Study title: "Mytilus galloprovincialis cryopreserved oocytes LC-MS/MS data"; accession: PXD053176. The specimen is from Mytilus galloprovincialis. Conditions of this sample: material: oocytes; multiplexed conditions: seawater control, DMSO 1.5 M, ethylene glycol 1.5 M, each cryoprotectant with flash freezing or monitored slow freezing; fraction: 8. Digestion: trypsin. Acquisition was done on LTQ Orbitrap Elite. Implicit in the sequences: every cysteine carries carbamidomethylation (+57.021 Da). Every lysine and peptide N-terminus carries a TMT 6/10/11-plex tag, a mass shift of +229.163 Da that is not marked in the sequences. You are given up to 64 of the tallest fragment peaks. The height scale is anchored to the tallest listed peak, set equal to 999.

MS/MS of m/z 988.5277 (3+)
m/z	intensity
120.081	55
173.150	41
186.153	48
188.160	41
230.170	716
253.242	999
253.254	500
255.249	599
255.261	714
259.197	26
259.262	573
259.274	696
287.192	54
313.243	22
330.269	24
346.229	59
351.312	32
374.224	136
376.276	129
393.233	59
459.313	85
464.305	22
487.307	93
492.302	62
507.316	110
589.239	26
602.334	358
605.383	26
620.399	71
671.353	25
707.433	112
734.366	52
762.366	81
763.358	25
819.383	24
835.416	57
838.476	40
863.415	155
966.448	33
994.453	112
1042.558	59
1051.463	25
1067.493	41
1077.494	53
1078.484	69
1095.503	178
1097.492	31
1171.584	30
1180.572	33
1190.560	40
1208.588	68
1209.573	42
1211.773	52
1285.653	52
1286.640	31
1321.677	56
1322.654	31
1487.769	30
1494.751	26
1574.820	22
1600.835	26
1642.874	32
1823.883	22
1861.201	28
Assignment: GSIDCTMTIIKNEGFMSLMK
How sure: almost certain
Next best: none
Modified residues: only the fixed ones
Formula: C120[13C]12H222N27[15N]3O37S4
Monoisotopic mass: 2962.5609 Da
Mass error: +0.1 ppm
Matched intensity: 36%
Backbone bonds with an ion: 17 of 19
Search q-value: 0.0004
Organism: Mytilus galloprovincialis
Fragment annotation: {"y1": 376.276, "y2": 507.316, "y3": 620.399, "y4": 707.433, "y5": 838.476, "y7": 1042.558, "y9": 1285.653, "b1": 287.192, "b2": 374.224, "b3": 487.307, "b4": 602.334, "b5": 762.366, "b6": 863.415, "b7": 994.453, "b8": 1095.503, "b9": 1208.588, "b10": 1321.677, "b8-H2O": 1077.494, "a1": 259.197, "a2": 346.229, "a3": 459.313, "a5": 734.366, "a6": 835.416, "imm. F": 120.081, "tag ion": 230.170}